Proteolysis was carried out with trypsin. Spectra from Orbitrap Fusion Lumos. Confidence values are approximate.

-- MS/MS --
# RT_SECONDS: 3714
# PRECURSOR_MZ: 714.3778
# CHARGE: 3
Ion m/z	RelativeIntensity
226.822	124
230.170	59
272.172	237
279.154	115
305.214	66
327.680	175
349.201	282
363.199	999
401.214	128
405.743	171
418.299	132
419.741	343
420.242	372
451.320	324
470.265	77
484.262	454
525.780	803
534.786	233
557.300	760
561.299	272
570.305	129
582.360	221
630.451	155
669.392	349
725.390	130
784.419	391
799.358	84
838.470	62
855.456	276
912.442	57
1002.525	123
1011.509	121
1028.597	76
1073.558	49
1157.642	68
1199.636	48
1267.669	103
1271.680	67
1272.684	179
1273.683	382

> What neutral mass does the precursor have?
M = (m/z − 1.00728) × 3 = 2140.112 Da.

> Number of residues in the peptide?
14 amino acid residues.

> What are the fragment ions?
* 451.320 = y1 +K(+304.21)
* 582.360 = y2 +M
* 669.392 = y3 +S
* 784.419 = y4 +N(+0.98)
* 855.456 = y5 +A
* 1002.525 = y6 +F
* 1073.558 = y7 +A
* 420.242 = b1 +(+304.21)-D
* 557.300 = b2 +H
* 279.154 = b2^2+
* 327.680 = b3^2+ +P
* 725.390 = b4 +A
* 363.199 = b4^2+
* 838.470 = b5 +I
* 419.741 = b5^2+
* 484.262 = b6^2+ +E
* 534.786 = b7^2+ +T
* 570.305 = b8^2+ +A
* 525.780 = b7-H2O^2+
* 561.299 = b8-H2O^2+
* 305.214 = cleaved tag

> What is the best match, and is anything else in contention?
1. (+304.21)-DHPAIETAFAN(+0.98)SMK(+304.21) (near certain)

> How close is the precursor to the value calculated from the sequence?
Calculation gives m/z 714.3779, hence an error of -0.2 ppm.

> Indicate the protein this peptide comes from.
Large ribosomal subunit protein uL10 (rplJ, Q6MJ05), residues 71 to 84.

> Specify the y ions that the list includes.
y1, y2, y3, y4, y5, y6 and y7.

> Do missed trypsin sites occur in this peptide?
There are none.